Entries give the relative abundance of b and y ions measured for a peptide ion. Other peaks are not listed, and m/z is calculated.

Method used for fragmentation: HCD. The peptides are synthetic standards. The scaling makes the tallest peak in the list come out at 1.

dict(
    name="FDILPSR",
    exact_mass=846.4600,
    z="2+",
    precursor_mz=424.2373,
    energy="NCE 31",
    ions={
    175.119: (0.220, "y(1)"),
    262.151: (0.030, "y(2)"),
    263.103: (0.440, "b(2)"),
    359.204: (1.000, "y(3)"),
    376.187: (0.100, "b(3)"),
    472.288: (0.580, "y(4)"),
    585.372: (0.740, "y(5)"),
    700.399: (0.460, "y(6)")
}
)

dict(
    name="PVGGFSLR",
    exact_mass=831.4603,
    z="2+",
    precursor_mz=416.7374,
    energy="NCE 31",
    ions={
    175.119: (0.120, "y(1)"),
    197.128: (0.110, "b(2)"),
    254.150: (0.020, "b(3)"),
    288.203: (0.020, "y(2)"),
    375.235: (0.020, "y(3)"),
    522.303: (0.020, "y(4)"),
    579.325: (0.050, "y(5)"),
    636.346: (1.000, "y(6)"),
    735.415: (0.420, "y(7)")
}
)

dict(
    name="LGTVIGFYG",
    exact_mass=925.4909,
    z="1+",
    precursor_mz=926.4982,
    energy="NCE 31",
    ions={
    171.113: (0.074, "b(2)"),
    239.103: (0.351, "y(2)"),
    272.160: (0.564, "b(3)"),
    371.229: (1.000, "b(4)"),
    386.171: (0.106, "y(3)"),
    484.313: (0.128, "b(5)"),
    541.334: (0.096, "b(6)"),
    556.277: (0.170, "y(5)"),
    688.403: (0.096, "b(7)")
}
)

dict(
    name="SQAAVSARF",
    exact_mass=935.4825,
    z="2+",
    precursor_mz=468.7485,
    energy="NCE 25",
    ions={
    216.098: (0.620, "b(2)"),
    287.135: (0.260, "b(3)"),
    358.172: (0.120, "b(4)"),
    386.209: (0.020, "b(8)^2"),
    393.224: (0.040, "y(3)"),
    425.233: (0.020, "y(8)^2"),
    457.241: (0.040, "b(5)"),
    480.257: (0.300, "y(4)"),
    579.325: (0.310, "y(5)"),
    650.362: (0.410, "y(6)"),
    721.399: (1.000, "y(7)")
}
)

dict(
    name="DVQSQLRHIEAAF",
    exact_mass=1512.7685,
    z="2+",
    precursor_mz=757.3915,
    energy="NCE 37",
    ions={
    166.086: (0.470, "y(1)"),
    215.103: (0.410, "b(2)"),
    237.123: (0.230, "y(2)"),
    308.160: (0.020, "y(3)"),
    343.161: (0.290, "b(3)"),
    414.222: (0.070, "b(7)^2"),
    430.193: (0.080, "b(4)"),
    482.752: (0.860, "b(8)^2"),
    539.294: (0.290, "b(9)^2"),
    558.252: (0.030, "b(5)"),
    603.815: (1.000, "b(10)^2"),
    639.333: (0.320, "b(11)^2"),
    671.336: (0.050, "b(6)"),
    674.852: (0.050, "b(12)^2"),
    687.346: (0.050, "y(6)"),
    827.437: (0.600, "b(7)"),
    843.447: (0.180, "y(7)"),
    956.531: (0.160, "y(8)"),
    964.496: (0.690, "b(8)"),
    1077.580: (0.060, "b(9)"),
    1084.590: (0.090, "y(9)"),
    1171.622: (0.390, "y(10)"),
    1206.623: (0.100, "b(10)"),
    1299.680: (0.120, "y(11)")
}
)

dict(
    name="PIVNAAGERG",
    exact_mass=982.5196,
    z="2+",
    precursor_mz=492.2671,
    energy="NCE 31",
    ions={
    211.144: (0.590, "b(2)"),
    232.140: (0.030, "y(2)"),
    310.213: (0.120, "b(3)"),
    418.204: (0.100, "y(4)"),
    424.255: (0.040, "b(4)"),
    489.242: (0.200, "y(5)"),
    495.293: (0.030, "b(5)"),
    560.279: (0.200, "y(6)"),
    566.330: (0.010, "b(6)"),
    674.322: (0.550, "y(7)"),
    773.390: (1.000, "y(8)"),
    886.474: (0.160, "y(9)")
}
)

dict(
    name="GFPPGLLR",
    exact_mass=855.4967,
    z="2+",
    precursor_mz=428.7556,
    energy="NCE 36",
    ions={
    175.119: (0.140, "y(1)"),
    205.097: (0.030, "b(2)"),
    278.184: (0.360, "y(5)^2"),
    288.203: (0.030, "y(2)"),
    326.711: (0.170, "y(6)^2"),
    401.287: (0.030, "y(3)"),
    458.309: (0.230, "y(4)"),
    555.361: (1.000, "y(5)"),
    652.414: (0.270, "y(6)")
}
)

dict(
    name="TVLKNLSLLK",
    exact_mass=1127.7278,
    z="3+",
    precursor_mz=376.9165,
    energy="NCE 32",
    ions={
    147.113: (1.000, "y(1)"),
    187.144: (0.060, "y(3)^2"),
    201.123: (0.450, "b(2)"),
    260.197: (0.790, "y(2)"),
    314.207: (0.080, "b(3)"),
    373.281: (0.190, "y(3)"),
    408.271: (0.270, "y(7)^2"),
    442.302: (0.060, "b(4)"),
    460.313: (0.430, "y(4)"),
    464.813: (0.120, "y(8)^2"),
    556.345: (0.240, "b(5)"),
    573.397: (0.210, "y(5)"),
    669.429: (0.160, "b(6)"),
    687.440: (0.770, "y(6)"),
    815.535: (0.290, "y(7)"),
    928.619: (0.050, "y(8)")
}
)